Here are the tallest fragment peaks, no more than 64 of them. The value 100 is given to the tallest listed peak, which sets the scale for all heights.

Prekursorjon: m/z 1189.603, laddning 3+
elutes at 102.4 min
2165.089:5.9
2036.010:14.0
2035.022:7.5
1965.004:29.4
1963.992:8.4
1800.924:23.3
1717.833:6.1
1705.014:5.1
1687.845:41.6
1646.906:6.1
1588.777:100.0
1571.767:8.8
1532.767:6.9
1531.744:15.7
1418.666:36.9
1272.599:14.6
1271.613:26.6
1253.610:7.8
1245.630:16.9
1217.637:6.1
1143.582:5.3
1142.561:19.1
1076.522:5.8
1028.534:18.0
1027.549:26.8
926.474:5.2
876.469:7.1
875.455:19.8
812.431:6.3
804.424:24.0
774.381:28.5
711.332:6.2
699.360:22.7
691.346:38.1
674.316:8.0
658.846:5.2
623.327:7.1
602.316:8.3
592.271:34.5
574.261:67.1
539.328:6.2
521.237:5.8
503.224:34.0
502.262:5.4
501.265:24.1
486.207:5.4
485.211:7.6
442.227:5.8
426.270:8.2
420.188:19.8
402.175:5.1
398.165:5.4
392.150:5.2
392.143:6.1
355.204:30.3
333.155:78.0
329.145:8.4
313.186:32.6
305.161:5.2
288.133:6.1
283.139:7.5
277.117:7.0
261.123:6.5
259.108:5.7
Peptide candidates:
* [Carbamidomethyl]-FQSTAVLALQEASEAYLVGLFEDTNLC[Carbamidomethyl]AIHAK (75%)
Fragment assignments: internal FE-18 (259.108) | internal FE (277.117) | a2 (305.161) | internal ALQ (313.186) | internal QEA (329.145) | b2 (333.155) | y3 (355.204) | internal FED (392.143) | b3-18 (402.175) | b3 (420.188) | internal LALQ (426.270) | internal ALQE (442.227) | b4-18 (503.224) | b4 (521.237) | y5 (539.328) | b5-18 (574.261) | b5 (592.271) | b6-17 (674.316) | b6 (691.346) | y6 (699.360) | b7 (804.424) | y7 (812.431) | b8 (875.455) | y8 (926.474) | y9 (1027.549) | y10 (1142.561) | b11 (1245.630) | y11-18 (1253.610) | y11 (1271.613) | y12 (1418.666) | y13 (1531.744) | b14 (1532.767) | y14-17 (1571.767) | y14 (1588.777) | y15 (1687.845) | y16 (1800.924) | y17 (1963.992) | y18 (2035.022) | b19 (2036.010)

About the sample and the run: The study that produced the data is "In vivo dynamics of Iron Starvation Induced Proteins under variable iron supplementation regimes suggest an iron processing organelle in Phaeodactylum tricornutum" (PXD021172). The material is from Phaeodactylum tricornutum. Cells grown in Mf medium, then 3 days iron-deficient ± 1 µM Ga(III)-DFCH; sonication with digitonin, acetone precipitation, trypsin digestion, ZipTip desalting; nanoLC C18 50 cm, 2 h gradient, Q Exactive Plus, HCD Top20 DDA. Sample conditions: material: cells. The digest was prepared with trypsin. MS used: Q Exactive Plus.